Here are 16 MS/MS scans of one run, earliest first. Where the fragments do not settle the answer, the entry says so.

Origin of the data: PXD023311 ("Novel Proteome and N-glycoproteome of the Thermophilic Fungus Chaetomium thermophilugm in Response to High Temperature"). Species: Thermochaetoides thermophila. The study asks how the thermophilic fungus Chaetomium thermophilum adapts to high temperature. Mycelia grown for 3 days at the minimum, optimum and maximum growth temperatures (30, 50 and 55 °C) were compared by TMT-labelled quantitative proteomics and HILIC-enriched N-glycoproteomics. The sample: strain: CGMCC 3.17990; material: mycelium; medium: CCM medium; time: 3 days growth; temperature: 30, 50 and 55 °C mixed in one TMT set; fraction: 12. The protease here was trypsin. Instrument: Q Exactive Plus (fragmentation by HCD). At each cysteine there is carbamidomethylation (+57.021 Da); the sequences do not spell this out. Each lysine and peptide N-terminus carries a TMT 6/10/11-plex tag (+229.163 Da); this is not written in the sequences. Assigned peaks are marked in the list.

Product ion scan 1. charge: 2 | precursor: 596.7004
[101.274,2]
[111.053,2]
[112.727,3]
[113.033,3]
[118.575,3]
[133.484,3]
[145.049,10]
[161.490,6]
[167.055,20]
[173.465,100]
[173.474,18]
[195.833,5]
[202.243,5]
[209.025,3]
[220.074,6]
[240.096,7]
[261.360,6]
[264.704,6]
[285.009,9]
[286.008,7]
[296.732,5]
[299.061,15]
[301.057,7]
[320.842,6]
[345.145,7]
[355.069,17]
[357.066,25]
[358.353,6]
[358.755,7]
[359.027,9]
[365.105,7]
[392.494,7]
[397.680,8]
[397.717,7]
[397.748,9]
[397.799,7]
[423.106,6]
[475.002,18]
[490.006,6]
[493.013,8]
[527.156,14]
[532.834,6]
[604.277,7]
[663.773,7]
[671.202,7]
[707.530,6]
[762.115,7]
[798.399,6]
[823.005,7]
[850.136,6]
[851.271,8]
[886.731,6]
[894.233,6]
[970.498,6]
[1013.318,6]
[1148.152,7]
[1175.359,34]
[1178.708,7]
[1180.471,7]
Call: unassigned

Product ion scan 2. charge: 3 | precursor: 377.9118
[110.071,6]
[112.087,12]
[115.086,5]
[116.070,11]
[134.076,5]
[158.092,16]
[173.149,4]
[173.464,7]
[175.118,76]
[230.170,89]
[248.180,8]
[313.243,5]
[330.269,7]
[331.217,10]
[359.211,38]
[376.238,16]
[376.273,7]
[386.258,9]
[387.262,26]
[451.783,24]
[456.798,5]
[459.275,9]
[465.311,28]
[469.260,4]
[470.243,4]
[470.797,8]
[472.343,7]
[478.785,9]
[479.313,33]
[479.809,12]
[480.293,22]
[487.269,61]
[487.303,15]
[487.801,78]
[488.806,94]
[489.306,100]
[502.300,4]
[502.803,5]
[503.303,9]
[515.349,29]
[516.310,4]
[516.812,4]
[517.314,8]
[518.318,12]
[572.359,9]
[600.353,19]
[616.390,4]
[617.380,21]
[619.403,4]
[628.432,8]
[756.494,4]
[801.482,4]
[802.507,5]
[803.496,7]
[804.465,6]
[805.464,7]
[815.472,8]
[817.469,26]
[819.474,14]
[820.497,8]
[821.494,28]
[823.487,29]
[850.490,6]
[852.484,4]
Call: not identified

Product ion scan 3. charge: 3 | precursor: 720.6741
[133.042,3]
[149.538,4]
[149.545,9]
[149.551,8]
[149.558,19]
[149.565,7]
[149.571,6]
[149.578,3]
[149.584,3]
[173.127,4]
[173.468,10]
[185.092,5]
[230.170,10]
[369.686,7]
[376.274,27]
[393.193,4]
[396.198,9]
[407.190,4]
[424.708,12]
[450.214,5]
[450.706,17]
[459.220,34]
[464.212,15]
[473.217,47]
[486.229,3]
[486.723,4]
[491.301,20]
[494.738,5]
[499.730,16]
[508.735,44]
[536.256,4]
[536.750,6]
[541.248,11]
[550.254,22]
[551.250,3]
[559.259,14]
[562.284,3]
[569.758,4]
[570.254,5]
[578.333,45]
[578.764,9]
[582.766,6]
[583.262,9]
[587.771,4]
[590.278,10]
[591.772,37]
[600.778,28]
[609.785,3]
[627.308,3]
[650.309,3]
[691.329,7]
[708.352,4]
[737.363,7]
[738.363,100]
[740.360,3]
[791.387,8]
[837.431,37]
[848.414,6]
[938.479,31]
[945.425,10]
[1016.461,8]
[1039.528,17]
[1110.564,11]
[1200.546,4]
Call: not identified

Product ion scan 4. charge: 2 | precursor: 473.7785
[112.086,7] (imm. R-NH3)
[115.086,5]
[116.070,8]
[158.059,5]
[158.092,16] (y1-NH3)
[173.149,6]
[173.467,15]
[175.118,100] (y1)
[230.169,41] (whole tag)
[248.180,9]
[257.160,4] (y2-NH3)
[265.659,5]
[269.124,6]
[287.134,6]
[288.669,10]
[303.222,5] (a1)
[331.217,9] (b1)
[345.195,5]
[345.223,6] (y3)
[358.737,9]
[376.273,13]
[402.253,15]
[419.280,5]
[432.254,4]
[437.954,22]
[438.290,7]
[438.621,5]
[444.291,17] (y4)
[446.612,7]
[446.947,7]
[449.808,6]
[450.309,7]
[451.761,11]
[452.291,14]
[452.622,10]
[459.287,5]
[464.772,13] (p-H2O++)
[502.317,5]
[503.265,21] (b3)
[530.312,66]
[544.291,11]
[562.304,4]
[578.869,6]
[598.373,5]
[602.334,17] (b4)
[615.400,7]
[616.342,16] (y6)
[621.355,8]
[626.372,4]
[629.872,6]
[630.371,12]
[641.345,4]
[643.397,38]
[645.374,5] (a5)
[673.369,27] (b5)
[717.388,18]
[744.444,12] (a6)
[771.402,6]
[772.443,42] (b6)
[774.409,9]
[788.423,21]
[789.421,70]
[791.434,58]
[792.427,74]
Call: TGDVAVR
Posterior probability: 0.40

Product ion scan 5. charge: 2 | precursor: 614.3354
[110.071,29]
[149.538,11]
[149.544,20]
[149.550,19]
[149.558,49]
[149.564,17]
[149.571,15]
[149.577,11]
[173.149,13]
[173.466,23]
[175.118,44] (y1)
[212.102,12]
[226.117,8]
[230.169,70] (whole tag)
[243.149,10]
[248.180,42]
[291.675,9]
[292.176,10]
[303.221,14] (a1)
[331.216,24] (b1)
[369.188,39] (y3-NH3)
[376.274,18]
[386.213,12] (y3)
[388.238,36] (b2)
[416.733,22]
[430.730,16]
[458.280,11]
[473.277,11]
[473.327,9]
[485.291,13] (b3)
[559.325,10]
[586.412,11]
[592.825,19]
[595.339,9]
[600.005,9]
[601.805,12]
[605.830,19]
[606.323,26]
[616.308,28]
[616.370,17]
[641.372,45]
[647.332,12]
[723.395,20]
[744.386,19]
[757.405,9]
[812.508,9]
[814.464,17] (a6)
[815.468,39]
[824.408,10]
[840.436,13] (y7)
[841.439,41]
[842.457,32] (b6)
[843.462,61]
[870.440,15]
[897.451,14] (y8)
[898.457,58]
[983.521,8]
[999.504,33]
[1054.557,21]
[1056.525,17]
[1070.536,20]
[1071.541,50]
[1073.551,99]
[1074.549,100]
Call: TGPPPYPNR
Posterior probability: 0.70

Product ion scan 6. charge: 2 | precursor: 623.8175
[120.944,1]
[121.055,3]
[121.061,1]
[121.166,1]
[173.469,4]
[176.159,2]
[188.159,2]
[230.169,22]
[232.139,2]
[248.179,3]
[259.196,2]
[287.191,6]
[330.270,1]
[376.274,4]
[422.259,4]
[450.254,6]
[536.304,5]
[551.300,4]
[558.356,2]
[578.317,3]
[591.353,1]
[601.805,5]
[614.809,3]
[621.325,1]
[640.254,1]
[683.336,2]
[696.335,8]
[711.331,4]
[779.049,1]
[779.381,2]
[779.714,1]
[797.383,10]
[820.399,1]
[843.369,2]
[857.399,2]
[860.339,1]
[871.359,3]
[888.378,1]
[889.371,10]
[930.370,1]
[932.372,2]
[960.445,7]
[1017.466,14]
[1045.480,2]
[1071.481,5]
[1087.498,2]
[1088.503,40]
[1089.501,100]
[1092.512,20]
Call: unassigned

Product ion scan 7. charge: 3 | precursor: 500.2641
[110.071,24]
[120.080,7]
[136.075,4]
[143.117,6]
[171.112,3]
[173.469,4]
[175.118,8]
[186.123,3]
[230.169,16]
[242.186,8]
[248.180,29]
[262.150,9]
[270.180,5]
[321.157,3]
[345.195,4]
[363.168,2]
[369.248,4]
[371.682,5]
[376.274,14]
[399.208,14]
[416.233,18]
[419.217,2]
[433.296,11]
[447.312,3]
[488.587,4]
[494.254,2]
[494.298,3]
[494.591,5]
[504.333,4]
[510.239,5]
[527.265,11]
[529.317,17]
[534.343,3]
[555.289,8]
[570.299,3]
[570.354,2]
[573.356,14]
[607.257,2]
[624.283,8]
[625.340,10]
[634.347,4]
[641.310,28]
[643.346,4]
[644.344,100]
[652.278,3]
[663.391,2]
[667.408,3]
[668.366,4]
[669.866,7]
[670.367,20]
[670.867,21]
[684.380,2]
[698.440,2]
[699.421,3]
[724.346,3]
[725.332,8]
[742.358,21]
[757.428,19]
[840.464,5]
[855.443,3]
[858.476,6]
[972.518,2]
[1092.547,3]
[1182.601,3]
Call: no reliable match

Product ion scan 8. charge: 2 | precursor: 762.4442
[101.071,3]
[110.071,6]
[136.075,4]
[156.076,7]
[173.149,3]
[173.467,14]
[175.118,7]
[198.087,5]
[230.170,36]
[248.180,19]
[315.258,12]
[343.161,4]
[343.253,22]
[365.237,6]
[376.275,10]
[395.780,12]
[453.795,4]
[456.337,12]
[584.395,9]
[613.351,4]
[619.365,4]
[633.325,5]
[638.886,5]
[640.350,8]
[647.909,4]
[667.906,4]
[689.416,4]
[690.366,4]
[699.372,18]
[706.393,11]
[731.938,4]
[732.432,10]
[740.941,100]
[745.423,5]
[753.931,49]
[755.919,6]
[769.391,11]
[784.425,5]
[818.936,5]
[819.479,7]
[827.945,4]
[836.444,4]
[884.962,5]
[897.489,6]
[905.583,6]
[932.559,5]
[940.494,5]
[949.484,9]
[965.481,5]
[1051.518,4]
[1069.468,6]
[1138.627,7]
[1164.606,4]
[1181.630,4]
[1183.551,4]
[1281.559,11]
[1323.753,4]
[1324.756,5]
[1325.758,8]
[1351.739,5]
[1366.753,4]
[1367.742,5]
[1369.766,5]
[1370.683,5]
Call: no reliable match

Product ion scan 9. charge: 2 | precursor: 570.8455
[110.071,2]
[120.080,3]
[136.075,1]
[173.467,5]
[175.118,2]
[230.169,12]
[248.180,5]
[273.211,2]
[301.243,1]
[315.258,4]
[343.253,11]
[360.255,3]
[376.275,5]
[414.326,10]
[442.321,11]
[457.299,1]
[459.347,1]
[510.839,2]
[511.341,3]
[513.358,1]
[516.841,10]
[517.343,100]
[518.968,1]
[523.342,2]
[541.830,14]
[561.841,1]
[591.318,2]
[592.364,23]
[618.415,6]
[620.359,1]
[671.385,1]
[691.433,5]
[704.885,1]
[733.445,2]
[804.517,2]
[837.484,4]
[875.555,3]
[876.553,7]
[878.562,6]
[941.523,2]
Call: no peptide assigned

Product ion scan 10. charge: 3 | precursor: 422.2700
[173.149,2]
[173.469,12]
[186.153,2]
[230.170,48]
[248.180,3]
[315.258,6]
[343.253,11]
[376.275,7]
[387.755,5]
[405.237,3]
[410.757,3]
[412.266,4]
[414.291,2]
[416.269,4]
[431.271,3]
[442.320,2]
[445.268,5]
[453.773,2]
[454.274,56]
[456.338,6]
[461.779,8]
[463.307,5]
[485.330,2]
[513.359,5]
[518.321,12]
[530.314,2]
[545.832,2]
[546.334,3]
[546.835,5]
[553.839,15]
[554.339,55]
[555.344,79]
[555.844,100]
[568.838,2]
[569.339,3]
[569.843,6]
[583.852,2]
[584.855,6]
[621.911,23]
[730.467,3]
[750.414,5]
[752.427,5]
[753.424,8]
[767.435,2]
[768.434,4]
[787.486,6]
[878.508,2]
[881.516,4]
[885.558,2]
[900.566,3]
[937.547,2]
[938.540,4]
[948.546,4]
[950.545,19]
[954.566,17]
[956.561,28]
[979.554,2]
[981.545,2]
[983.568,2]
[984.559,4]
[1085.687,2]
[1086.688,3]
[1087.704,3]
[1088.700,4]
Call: unknown

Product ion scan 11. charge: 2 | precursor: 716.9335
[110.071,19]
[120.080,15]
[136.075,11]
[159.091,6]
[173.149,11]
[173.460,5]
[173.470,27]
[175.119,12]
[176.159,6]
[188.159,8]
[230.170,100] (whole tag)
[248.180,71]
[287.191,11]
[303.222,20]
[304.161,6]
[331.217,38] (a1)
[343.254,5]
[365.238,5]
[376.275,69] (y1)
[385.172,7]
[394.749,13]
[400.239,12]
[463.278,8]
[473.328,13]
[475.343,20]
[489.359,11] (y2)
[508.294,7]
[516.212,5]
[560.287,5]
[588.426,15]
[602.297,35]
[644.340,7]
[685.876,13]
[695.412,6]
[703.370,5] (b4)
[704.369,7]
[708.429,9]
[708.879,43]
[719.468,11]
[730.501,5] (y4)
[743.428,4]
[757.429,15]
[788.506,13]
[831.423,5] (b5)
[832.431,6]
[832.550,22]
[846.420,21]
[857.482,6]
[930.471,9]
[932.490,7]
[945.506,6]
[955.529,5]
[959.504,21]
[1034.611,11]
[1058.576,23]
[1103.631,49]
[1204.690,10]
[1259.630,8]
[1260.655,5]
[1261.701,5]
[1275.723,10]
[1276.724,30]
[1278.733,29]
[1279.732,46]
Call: ENMVQILK
Posterior probability: 0.45

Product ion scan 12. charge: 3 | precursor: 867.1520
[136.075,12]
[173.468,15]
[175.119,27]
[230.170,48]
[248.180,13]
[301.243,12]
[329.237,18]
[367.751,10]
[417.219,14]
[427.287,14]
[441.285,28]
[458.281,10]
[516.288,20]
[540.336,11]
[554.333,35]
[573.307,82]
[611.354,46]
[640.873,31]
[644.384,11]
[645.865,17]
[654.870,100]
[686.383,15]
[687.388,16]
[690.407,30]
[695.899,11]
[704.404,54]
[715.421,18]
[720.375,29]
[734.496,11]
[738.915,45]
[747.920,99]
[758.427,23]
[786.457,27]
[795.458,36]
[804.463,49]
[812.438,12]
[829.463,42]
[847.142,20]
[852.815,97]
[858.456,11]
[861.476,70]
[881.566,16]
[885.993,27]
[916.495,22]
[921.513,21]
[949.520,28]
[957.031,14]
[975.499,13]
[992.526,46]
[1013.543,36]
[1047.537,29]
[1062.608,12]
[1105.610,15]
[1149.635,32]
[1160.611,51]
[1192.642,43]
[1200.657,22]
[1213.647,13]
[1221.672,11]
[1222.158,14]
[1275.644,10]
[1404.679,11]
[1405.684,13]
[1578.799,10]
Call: unknown
A peptide near this m/z would explain some peaks: VEDFPVMPAETIR/2 at m/z 866.96, with 175.12 [y1] | 458.28 [b2] | 573.31 [b3] | 686.38 [y6] | 720.38 [b4] | 916.50 [b6] | 1013.54 [y9] | 1047.54 [b7] | 1160.61 [y10] | 1275.64 [y11] | 1404.68 [y12]

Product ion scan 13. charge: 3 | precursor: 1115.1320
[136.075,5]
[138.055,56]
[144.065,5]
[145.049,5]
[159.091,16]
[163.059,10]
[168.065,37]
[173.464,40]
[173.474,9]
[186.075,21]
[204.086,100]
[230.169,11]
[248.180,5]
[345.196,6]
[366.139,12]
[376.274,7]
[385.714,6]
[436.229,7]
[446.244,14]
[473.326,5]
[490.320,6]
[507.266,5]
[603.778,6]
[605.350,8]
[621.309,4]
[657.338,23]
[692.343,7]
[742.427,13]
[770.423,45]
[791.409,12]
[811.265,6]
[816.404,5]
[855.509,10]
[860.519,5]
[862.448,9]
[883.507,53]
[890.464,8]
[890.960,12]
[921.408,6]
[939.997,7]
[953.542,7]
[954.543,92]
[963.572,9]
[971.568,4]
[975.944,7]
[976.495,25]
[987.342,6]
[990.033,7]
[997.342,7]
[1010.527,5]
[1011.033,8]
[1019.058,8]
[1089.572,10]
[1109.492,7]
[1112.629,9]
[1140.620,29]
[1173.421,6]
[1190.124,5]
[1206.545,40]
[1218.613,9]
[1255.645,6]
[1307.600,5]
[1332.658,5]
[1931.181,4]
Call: none found

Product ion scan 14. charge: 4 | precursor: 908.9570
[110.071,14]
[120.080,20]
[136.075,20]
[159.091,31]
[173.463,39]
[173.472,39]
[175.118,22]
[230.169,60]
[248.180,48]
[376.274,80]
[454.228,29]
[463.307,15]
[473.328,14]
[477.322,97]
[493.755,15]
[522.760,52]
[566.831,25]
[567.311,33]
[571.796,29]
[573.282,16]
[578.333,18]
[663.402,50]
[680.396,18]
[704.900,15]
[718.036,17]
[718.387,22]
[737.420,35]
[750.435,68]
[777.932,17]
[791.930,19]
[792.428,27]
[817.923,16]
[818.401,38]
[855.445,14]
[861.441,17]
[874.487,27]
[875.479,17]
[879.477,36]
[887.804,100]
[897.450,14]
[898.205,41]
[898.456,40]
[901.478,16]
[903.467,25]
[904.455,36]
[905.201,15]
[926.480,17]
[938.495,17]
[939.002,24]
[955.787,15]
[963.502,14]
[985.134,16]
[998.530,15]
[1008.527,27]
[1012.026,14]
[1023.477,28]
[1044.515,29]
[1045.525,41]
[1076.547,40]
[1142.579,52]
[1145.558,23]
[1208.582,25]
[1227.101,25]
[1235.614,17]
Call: no peptide assigned

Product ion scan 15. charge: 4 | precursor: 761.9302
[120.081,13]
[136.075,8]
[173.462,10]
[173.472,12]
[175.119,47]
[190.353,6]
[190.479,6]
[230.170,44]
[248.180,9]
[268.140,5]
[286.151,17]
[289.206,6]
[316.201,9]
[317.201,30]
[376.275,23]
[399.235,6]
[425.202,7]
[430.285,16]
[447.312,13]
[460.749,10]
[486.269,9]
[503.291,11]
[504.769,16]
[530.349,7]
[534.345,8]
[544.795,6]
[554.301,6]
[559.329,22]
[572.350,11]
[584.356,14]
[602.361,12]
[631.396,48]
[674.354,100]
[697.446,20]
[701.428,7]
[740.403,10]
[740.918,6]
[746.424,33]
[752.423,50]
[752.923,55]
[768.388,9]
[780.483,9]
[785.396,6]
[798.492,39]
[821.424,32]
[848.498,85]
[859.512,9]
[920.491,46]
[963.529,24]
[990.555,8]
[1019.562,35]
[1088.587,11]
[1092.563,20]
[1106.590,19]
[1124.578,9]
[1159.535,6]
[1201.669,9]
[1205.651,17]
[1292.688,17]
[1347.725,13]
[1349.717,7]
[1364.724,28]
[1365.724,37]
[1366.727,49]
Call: unassigned
A peptide near this m/z would explain some peaks: SLEDFVVSLQR/2 at m/z 761.43, with 175.12 [y1] | 430.29 [b2] | 503.29 [y4] | 559.33 [b3] | 602.36 [y5] | 674.35 [b4] | 701.43 [y6] | 821.42 [b5] | 848.50 [y7] | 920.49 [b6] | 963.53 [y8] | 1019.56 [b7] | 1092.56 [y9] | 1106.59 [b8] | 1205.65 [y10]

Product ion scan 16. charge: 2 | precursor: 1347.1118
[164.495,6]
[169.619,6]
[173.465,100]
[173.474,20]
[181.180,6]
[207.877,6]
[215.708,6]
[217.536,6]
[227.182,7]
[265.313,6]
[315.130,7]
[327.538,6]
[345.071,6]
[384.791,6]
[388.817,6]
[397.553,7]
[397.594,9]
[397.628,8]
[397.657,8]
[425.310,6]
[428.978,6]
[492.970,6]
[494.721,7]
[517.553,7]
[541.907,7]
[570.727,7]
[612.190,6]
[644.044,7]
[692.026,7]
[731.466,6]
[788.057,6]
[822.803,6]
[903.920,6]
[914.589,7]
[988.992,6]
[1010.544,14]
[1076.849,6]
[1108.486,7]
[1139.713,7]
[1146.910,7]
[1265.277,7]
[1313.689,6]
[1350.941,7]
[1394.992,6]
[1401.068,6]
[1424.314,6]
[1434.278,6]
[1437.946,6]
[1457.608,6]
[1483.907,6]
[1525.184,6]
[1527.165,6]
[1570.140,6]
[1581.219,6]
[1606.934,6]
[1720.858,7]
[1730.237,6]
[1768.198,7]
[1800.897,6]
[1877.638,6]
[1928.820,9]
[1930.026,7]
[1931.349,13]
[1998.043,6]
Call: no reliable match